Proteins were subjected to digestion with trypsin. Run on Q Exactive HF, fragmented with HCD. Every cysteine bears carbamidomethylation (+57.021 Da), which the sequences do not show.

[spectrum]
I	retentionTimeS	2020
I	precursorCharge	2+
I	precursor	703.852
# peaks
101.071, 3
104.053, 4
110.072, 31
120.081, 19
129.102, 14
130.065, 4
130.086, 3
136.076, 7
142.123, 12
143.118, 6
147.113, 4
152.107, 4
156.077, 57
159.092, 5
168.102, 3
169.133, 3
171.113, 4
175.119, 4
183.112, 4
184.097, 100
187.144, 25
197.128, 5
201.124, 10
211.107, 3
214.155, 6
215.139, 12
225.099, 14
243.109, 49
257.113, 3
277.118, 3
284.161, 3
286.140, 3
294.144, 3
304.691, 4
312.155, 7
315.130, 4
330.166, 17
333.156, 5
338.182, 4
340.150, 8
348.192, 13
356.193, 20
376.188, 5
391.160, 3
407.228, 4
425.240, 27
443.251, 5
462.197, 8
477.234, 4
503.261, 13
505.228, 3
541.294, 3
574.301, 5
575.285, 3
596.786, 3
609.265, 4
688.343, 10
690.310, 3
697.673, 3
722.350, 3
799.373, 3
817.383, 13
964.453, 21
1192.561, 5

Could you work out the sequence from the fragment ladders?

The neutral mass of the precursor (m/z 703.852, 2+) is 1405.689 Da.

We read the y series from the C-terminus, starting from water plus a proton (19.018):
y1 156.077: +137.059 = H
y2 243.109: +87.032 = S
y3 356.193: +113.084 = L/I
y4 503.261: +147.068 = F
y5 574.301: +71.040 = A
y6 688.343: +114.042 = N
y7 817.383: +129.040 = E
y8 964.453: +147.070 = F
y? 1192.561: +228.108 = tentatively D + L/I, or E + V, or M + P, order unknown
Delta mass, final y ion to intact peptide (MH+): 214.14 = tentatively L/I + T, order unknown

b-ion series, N-terminus onward, starting at 1.007 (a proton):
b2 215.139: +214.132 = tentatively L/I + T, order unknown
b? 443.251: +228.112 = tentatively D + L/I, or E + V, or M + P, order unknown

These singly charged ions give only part of the sequence: [214.132 Da][228.112 Da]FENAFLSH. Read L as L or I.

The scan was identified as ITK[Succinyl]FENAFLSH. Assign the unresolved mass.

Gap 214.132 -> IT (214.132)
Gap 228.112 -> K[Succinyl] (228.111)
Peptide mass: 1405.688 Da (calculated).

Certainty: 0.90
Peak assignments: 156.077 (y1 +H); 243.109 (y2 +S); 356.193 (y3 +L); 503.261 (y4 +F); 574.301 (y5 +A); 688.343 (y6 +N); 817.383 (y7 +E); 964.453 (y8 +F); 1192.561 (y9 +K[Succinyl]); 596.786 (y9++); 215.139 (b2 +IT); 443.251 (b3 +K[Succinyl]); 225.099 (y2-H2O); 338.182 (y3-H2O); 799.373 (y7-H2O); 197.128 (b2-H2O); 425.240 (b3-H2O); 187.144 (a2); 183.112 (LS-H2O internal); 201.124 (LS internal); 277.118 (FE internal); 312.155 (TK[Succinyl]-H2O internal); 315.130 (ENA internal); 330.166 (TK[Succinyl] internal); 333.156 (NAF internal); 348.192 (FLS internal); 376.188 (K[Succinyl]F internal); 391.160 (FEN internal); 462.197 (FENA internal); 477.234 (TK[Succinyl]F internal); 505.228 (K[Succinyl]FE internal); 110.072 (Imm-H); 120.081 (Imm-F)